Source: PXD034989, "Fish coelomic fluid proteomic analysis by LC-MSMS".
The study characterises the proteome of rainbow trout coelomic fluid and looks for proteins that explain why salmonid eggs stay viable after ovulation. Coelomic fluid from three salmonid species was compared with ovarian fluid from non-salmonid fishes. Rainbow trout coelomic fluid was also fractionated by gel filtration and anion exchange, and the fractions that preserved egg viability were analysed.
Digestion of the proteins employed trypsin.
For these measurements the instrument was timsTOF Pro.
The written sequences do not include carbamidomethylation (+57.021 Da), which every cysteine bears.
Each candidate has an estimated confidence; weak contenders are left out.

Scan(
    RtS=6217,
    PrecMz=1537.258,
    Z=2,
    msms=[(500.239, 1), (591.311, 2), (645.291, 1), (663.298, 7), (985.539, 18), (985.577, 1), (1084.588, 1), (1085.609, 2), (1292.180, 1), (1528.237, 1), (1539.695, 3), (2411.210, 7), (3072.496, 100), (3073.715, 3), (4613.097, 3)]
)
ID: EAEYAVPIQDCSDIAVDIVPPSLEAMLK, probability 60%
Observed mass: 3072.501 Da
Labelled peaks:
ion	m/z
y5	591.311
b6-H2O	645.291
b6	663.298
y9	985.539
y10	1084.588
p-H2O 2+	1528.237
y22	2411.210